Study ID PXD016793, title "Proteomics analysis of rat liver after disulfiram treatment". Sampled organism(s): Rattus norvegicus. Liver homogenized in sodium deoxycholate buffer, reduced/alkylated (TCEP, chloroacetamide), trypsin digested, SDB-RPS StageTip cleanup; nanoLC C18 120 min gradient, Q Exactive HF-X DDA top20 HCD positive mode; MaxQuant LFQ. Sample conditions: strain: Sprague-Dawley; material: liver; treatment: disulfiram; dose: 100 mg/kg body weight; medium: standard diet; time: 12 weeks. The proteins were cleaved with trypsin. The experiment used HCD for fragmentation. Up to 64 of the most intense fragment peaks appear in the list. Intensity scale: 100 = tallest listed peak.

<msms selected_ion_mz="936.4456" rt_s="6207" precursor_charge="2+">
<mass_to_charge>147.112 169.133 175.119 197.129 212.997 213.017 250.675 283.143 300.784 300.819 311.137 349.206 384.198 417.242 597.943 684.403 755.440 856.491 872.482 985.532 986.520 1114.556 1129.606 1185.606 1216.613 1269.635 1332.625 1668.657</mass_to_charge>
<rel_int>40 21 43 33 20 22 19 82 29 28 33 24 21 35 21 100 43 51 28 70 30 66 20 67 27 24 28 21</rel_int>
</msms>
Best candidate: YFAGTM[Oxidation]AEETAPAVLER
P(correct): 99%
PTMs: oxidation on M6; Elemental formula: C82H126N20O28S; Precursor error: -0.2 ppm; Cleavages seen: 10 of 16; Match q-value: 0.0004; Source protein: Regucalcin (Rgn, Q03336); Species: Rattus norvegicus; Neutral mass: 1870.877 Da; Order taken from the database: Y1-F2, A3-T5, P12-V14, L15-E16
Peak annotations: y1+ at 175.12; a2+ at 283.14; b2+ at 311.14; y3+ at 417.24; y6+ at 684.40; y7+ at 755.44; y8+ at 856.49; y9+ at 985.53; y10+ at 1114.56; y11+ at 1185.61; y12+ at 1332.63